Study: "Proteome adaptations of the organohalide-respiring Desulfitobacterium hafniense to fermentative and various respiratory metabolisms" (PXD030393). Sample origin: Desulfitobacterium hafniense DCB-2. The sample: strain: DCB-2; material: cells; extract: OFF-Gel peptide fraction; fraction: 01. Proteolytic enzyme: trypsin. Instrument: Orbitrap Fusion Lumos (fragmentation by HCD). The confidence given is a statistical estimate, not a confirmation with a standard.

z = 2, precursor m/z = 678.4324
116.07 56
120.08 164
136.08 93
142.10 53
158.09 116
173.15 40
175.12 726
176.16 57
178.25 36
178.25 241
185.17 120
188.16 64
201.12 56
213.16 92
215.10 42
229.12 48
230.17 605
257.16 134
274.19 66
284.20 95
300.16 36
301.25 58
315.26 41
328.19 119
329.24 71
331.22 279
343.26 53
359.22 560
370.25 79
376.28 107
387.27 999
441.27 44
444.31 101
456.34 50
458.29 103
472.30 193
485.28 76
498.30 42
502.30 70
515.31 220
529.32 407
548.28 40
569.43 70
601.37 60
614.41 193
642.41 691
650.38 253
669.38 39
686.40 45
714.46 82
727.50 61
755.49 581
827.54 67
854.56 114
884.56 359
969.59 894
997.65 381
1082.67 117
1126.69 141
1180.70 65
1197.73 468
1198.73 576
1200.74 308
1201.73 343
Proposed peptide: [TMT6plex]-EIGLIVDLVR
Confidence in the match: 99%
Mods: a TMT 6/10/11-plex tag on the N-terminus; Chemical formula: C59[13C]4H111N14[15N]O17; Calculated monoisotopic mass: 1354.8387 Da; Error: +8.5 ppm; Protein: Uncharacterized protein (Dhaf_3103, B8G065); Residues: 106-115; Neutral mass: 1354.850 Da; Order taken from the database: none
Fragment annotation: 158.09 (y1-NH3), 175.12 (y1), 185.17 (internal-IV-CO), 201.12 (internal-DL-CO), 213.16 (internal-IV), 215.10 (internal-VD), 229.12 (internal-DL), 230.17 (cleaved tag), 257.16 (y2-NH3), 274.19 (y2), 284.20 (internal-IGL), 328.19 (internal-IVD), 331.22 (a1), 359.22 (b1), 370.25 (y3-NH3), 387.27 (y3), 441.27 (internal-LIVD), 444.31 (a2), 472.30 (b2), 485.28 (y4-NH3), 502.30 (y4), 529.32 (b3), 601.37 (y5), 614.41 (a4), 642.41 (b4), 714.46 (y6), 727.50 (a5), 755.49 (b5), 827.54 (y7), 854.56 (b6), 884.56 (y8), 969.59 (b7), 997.65 (y9), 1082.67 (b8)